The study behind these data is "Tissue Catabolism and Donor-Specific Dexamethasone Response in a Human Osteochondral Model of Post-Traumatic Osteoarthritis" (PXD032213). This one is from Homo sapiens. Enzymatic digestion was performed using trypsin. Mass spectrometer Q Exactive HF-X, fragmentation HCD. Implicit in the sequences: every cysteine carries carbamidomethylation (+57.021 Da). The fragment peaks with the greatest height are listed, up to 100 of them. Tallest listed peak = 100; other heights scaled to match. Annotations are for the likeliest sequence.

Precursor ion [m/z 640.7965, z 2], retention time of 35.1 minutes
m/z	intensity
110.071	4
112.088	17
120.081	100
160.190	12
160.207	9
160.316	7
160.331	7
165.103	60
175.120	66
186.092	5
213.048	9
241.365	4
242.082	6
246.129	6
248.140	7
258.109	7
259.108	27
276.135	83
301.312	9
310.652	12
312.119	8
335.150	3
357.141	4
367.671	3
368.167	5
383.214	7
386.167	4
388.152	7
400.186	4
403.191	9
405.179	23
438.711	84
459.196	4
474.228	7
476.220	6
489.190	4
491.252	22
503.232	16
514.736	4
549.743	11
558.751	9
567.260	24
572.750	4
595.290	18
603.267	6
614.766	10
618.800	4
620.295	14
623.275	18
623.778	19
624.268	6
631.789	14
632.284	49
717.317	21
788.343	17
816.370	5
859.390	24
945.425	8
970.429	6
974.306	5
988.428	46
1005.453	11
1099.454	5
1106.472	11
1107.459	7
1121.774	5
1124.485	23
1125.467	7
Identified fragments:
120.081,F immonium
438.711,y7++
276.135,b2+
175.120,y1+
632.284,p-NH3++
988.428,y8-NH3+
259.108,b2-NH3+
859.390,y7-NH3+
567.260,y9++
405.179,b3+
491.252,y3+
717.317,y5-NH3+
112.088,R-NH3 immonium
788.343,y6-NH3+
503.232,y8++
631.789,p-H2O++
620.295,y4+
1005.453,y8+
1106.472,b9+
558.751,y9-NH3++
403.191,y6++
388.152,b3-NH3+
474.228,y3-NH3+
248.140,a2+
258.109,int QE
476.220,b4+
603.267,y4-NH3+
386.167,int EAAN
400.186,int QEAA
367.671,y5++
Proposed sequence: FQEAANECRR
Estimated confidence: 0.99
Close rivals: none
PTMs: only the fixed ones
Elemental formula: C51H81N19O18S
Calculated monoisotopic mass: 1279.5728 Da
Mass error: +4.4 ppm
Cleavages seen: 8 of 9
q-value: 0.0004
Source protein: Aggrecan core protein (ACAN, P16112)
Protein positions: 266-275
Taxon: Homo sapiens
Observed mass: 1279.578 Da
Specificity: one end was not made by the enzyme
Residues the ladder does not order: C8-R9